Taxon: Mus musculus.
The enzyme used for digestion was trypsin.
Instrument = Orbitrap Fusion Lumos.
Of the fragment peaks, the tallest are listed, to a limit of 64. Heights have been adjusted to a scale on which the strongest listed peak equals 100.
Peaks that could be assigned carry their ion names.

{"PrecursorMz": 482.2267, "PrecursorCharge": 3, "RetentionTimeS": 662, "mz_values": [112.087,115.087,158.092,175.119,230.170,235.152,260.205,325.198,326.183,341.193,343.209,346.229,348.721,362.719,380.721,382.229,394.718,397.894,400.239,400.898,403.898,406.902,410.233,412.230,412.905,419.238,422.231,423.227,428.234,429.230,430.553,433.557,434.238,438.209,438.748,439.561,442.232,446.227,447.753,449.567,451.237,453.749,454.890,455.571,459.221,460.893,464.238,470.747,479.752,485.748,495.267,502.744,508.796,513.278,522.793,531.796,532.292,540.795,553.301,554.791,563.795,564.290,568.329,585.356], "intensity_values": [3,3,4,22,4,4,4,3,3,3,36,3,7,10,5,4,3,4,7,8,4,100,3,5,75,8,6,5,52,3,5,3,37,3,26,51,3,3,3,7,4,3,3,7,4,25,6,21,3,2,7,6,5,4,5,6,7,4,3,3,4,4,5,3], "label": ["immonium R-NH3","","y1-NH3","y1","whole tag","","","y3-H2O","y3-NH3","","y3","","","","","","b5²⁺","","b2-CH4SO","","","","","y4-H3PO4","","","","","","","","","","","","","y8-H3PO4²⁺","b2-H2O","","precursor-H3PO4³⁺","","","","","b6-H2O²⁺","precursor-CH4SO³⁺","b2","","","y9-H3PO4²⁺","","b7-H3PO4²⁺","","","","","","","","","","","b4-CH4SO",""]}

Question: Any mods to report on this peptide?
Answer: Yes. Present: a TMT 6/10/11-plex tag on the N-terminus, oxidation on M1, oxidation on M6 and phosphorylation on S7.

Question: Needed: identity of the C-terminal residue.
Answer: Arginine, i.e. R.

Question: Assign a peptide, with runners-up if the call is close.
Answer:
  [TMT6plex]-M[Oxidation]SPARM[Oxidation]S[Phospho]PAR (99%)

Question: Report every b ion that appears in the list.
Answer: b2 and b5.